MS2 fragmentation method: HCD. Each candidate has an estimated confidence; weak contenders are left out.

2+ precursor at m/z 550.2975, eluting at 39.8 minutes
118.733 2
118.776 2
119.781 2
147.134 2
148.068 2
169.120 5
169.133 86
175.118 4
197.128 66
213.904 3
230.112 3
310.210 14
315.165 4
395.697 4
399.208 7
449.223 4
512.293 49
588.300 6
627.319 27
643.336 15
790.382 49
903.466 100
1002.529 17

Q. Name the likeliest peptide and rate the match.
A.
1. PVLYDIHSR	0.99

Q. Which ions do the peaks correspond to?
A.
| m/z | ion |
|---|---|
| 175.118 | y_1 |
| 399.208 | y_3 |
| 512.293 | y_4 |
| 627.319 | y_5 |
| 790.382 | y_6 |
| 395.697 | y_6++ |
| 903.466 | y_7 |
| 1002.529 | y_8 |
| 197.128 | b_2 |
| 310.210 | b_3 |
| 588.300 | b_5 |
| 169.133 | a_2 |

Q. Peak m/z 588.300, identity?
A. The ion b_5 accounts for m/z 588.300: the first 5 residues (PVLYD), charge 1+.